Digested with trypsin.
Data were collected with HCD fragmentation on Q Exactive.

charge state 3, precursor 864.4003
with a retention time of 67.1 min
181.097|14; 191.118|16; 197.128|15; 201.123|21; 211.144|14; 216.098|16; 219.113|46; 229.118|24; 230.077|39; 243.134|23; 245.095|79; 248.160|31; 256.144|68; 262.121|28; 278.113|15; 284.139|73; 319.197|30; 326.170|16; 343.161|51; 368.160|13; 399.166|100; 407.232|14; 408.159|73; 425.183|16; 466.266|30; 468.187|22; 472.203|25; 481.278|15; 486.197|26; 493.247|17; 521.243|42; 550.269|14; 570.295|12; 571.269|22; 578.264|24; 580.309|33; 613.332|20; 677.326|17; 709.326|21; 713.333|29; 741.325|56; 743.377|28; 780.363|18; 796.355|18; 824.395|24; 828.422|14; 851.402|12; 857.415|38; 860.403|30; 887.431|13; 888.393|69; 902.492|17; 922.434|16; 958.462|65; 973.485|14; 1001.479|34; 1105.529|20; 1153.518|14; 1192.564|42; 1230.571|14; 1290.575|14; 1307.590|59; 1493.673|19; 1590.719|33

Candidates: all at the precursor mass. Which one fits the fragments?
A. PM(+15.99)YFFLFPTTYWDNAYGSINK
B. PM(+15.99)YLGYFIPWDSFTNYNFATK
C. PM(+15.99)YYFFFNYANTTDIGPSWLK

Result: B, PM(+15.99)YLGYFIPWDSFTNYNFATK. Matched b and y ion counts: 2 for A, 19 for B and 2 for C.

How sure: 0.98
What each peak is: 181.097 -> b2-CH4SO, 191.118 -> FA-CO internal, 211.144 -> IP internal, 216.098 -> TN internal, 219.113 -> FA internal, 245.095 -> b2, 248.160 -> y2, 256.144 -> PW-CO internal, 278.113 -> NY internal, 284.139 -> PW internal, 319.197 -> y3, 368.160 -> GYF internal, 399.166 -> PWD internal, 408.159 -> b3, 425.183 -> YNF internal, 466.266 -> y4, 486.197 -> PWDS internal, 493.247 -> a4, 521.243 -> b4, 550.269 -> a5, 578.264 -> b5, 580.309 -> y5, 677.326 -> b6-CH4SO, 713.333 -> a6, 741.325 -> b6, 743.377 -> y6, 824.395 -> b7-CH4SO, 857.415 -> y7, 860.403 -> a7, 888.393 -> b7, 958.462 -> y8, 973.485 -> a8, 1001.479 -> b8, 1105.529 -> y9, 1192.564 -> y10, 1307.590 -> y11, 1493.673 -> y12, 1590.719 -> y13